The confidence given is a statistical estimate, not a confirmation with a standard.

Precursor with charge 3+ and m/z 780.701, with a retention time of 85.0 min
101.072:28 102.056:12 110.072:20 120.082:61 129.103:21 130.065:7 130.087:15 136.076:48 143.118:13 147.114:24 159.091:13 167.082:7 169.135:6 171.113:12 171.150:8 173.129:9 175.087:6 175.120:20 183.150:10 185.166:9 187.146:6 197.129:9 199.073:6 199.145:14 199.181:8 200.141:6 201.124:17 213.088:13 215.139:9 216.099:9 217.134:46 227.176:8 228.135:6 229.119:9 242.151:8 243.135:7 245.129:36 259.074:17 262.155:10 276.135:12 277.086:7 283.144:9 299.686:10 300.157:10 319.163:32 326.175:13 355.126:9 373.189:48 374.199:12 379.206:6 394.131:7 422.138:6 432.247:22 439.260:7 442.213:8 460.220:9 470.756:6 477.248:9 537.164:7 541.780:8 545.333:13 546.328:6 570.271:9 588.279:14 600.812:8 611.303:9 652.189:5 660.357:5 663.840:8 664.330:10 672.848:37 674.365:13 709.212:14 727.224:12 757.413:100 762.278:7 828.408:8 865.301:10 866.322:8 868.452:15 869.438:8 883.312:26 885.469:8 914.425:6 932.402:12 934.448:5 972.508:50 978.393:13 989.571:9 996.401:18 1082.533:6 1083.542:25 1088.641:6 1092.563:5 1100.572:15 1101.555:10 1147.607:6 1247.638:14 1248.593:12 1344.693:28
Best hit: EM[Oxidation]YDDGVGLPFQSQPDLIGDK, probability 99%
Elemental formula: C102H154N24O37S
Backbone bonds with an ion: 14 of 20
Residues the ladder does not order: E1-M2, Y3-G6, V7-G8, G19-D20
Matched peaks: y1 147.114, y3 319.163, y4 432.247, y5 545.333, y6 660.357, y7 757.413, y7²⁺ 379.206, y8 885.469, y9 972.508, y10 1100.572, y11 1247.638, y12 1344.693, y12²⁺ 672.848, b2 277.086, b6 727.224, b8 883.312, b9 996.401, y1-H2O 129.103, y1-NH3 130.087, y8-NH3 868.452, y10-H2O 1082.533, y10-NH3 1083.542, y10-H2O²⁺ 541.780, y12-H2O²⁺ 663.840, y12-NH3²⁺ 664.330, b2-CH4SO 213.088, b2-H2O 259.074, b3-H2O 422.138, b4-H2O 537.164, b5-H2O 652.189, b6-H2O 709.212, b8-H2O 865.301, b9-CH4SO 932.402, b9-H2O 978.393, a1 102.056, int GL-CO 143.118, int GL 171.113, int LI-CO 199.181, int DL-CO 201.124, int QS 216.099, int PF-CO 217.134, int LI 227.176, int DL 229.119, int PF 245.129, int FQ 276.135, int PDL 326.175, int PFQ 373.189, int PDLI 439.260, int PFQS 460.220, int PFQSQ 588.279, int PDLIGD 611.303, imm(Q) 101.072, imm(F) 120.082, imm(Y) 136.076

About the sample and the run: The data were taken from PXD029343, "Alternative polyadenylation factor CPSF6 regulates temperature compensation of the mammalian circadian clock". Biological source: Homo sapiens. Sample conditions: strain: U-2 OS; material: cells. The peptides result from digestion with trypsin. Fragmentation: HCD; instrument: Q Exactive HF.